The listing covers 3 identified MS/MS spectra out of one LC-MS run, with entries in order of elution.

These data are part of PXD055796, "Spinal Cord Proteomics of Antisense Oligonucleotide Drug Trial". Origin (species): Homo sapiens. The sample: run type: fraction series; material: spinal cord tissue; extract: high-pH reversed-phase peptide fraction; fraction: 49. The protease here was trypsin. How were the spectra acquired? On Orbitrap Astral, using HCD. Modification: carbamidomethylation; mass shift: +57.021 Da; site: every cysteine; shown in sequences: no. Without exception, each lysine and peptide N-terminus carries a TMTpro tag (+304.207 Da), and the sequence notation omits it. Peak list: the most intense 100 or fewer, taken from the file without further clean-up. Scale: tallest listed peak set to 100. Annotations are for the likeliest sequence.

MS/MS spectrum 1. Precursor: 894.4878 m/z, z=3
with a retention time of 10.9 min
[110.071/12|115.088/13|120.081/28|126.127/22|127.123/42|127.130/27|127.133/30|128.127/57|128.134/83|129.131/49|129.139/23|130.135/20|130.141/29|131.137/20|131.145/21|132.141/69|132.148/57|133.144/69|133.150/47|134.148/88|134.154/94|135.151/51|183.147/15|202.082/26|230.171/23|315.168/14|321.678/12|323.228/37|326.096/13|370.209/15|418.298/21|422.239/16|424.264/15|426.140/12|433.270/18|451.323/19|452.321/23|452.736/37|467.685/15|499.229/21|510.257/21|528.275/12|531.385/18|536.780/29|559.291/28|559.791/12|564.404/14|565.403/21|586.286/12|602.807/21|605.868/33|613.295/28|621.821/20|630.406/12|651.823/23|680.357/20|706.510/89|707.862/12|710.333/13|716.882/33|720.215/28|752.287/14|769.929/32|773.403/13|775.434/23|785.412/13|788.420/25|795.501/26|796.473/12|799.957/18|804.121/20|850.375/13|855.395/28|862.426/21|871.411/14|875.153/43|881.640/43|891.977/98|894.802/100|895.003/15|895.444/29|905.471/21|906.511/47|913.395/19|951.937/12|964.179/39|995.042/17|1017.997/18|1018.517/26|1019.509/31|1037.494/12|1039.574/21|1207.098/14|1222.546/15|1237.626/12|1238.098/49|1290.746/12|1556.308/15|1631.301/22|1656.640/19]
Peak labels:
m/z 451.323: y1 +K
m/z 564.404: y2 +L
m/z 775.434: b4
m/z 1018.517: b6 +EN
m/z 126.127: tag reporter
m/z 127.123: tag reporter
m/z 127.130: tag reporter
m/z 127.133: tag reporter
m/z 128.127: tag reporter
m/z 128.134: tag reporter
m/z 129.131: tag reporter
m/z 129.139: tag reporter
m/z 130.135: tag reporter
m/z 130.141: tag reporter
m/z 131.137: tag reporter
m/z 131.145: tag reporter
m/z 132.141: tag reporter
m/z 132.148: tag reporter
m/z 133.144: tag reporter
m/z 133.150: tag reporter
m/z 134.148: tag reporter
m/z 134.154: tag reporter
m/z 135.151: tag reporter
Peptide call: VENQENVSNLVIEDTELK [90%]
Modifications: only the fixed ones
Molecular formula: C103[13C]14H195N25[15N]4O41
Error: -0.0 ppm
Observed mass: 2680.442 Da

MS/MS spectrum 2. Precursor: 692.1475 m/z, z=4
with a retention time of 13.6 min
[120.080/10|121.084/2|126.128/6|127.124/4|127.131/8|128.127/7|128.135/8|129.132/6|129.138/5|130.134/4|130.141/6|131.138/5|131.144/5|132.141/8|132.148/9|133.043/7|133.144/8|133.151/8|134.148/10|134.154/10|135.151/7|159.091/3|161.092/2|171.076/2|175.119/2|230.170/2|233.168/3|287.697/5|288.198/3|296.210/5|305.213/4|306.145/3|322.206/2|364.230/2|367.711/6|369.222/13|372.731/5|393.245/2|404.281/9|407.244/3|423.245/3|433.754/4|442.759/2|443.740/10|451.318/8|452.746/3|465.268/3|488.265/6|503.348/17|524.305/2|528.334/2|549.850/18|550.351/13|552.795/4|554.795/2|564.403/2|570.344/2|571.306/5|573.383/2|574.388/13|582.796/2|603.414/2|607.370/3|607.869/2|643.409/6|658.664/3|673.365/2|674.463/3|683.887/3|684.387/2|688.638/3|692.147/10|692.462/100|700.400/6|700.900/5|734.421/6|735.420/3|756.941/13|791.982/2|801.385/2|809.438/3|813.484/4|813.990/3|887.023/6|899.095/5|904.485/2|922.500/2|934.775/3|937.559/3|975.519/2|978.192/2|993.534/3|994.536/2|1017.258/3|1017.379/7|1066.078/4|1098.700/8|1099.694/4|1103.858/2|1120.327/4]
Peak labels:
m/z 175.119: y1 +R
m/z 369.222: y3 +PP
m/z 1098.700: y7
m/z 549.850: y7++
m/z 607.370: y8++ +D
m/z 700.400: y9++ +W
m/z 756.941: y10++ +L
m/z 813.484: y11++ +L
m/z 887.023: y12++ +F
m/z 404.281: b1 +V
m/z 503.348: b2 +V
m/z 574.388: b3 +A
m/z 734.421: b4 +C
m/z 922.500: b6 +TS
m/z 993.534: b7 +A
m/z 904.485: b6-H2O
m/z 975.519: b7-H2O
m/z 692.147: precursor++++
m/z 306.145: SAF internal
m/z 120.080: imm(F)
m/z 133.043: imm(C(cam))
m/z 159.091: imm(W)
m/z 305.213: cleaved tag
m/z 126.128: tag reporter
m/z 127.124: tag reporter
m/z 127.131: tag reporter
m/z 128.127: tag reporter
m/z 128.135: tag reporter
m/z 129.132: tag reporter
m/z 129.138: tag reporter
m/z 130.134: tag reporter
m/z 130.141: tag reporter
m/z 131.138: tag reporter
m/z 131.144: tag reporter
m/z 132.141: tag reporter
m/z 132.148: tag reporter
m/z 133.144: tag reporter
m/z 133.151: tag reporter
m/z 134.148: tag reporter
m/z 134.154: tag reporter
m/z 135.151: tag reporter
m/z 121.084: imm(F) isotope
m/z 550.351: y7++ isotope
m/z 607.869: y8++ isotope
m/z 700.900: y9++ isotope
m/z 735.420: b4 isotope
m/z 813.990: y11++ isotope
m/z 994.536: b7 isotope
Peptide call: VVACTSAFLLWDPTKVPPR [99%]
Modifications: only the fixed ones
Molecular formula: C116[13C]14H207N27[15N]4O32S
Error: +0.5 ppm
Observed mass: 2764.561 Da

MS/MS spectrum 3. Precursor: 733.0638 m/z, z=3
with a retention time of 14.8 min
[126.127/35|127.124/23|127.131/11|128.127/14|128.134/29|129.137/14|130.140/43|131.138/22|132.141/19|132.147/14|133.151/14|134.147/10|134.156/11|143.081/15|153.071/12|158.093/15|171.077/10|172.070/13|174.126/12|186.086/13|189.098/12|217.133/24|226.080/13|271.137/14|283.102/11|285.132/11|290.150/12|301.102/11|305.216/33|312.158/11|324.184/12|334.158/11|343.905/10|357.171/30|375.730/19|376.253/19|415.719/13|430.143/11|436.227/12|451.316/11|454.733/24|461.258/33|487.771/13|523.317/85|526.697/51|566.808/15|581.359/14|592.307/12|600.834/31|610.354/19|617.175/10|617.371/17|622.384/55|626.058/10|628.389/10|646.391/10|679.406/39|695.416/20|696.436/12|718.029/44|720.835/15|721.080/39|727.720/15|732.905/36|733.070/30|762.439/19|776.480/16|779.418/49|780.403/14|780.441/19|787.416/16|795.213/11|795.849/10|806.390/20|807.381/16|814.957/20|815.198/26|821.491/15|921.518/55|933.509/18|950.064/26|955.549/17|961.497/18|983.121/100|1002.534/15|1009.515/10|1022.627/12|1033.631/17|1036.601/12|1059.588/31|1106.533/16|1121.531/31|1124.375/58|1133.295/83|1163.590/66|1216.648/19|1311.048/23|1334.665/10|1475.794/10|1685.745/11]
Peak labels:
m/z 806.390: y6
m/z 1163.590: y9 +PFI
m/z 376.253: b1 +A
m/z 523.317: b2 +F
m/z 622.384: b3 +V
m/z 679.406: b4 +G
m/z 921.518: b6 +NQ
m/z 158.093: y1-NH3
m/z 305.216: cleaved tag
m/z 126.127: tag reporter
m/z 127.124: tag reporter
m/z 127.131: tag reporter
m/z 128.127: tag reporter
m/z 128.134: tag reporter
m/z 129.137: tag reporter
m/z 130.140: tag reporter
m/z 131.138: tag reporter
m/z 132.141: tag reporter
m/z 132.147: tag reporter
m/z 133.151: tag reporter
m/z 134.147: tag reporter
m/z 134.156: tag reporter
Peptide call: AFVGNQLPFIGFTYYR [99%]
Modifications: only the fixed ones
Molecular formula: C101[13C]7H154N22[15N]2O25
Error: +0.1 ppm
Observed mass: 2196.170 Da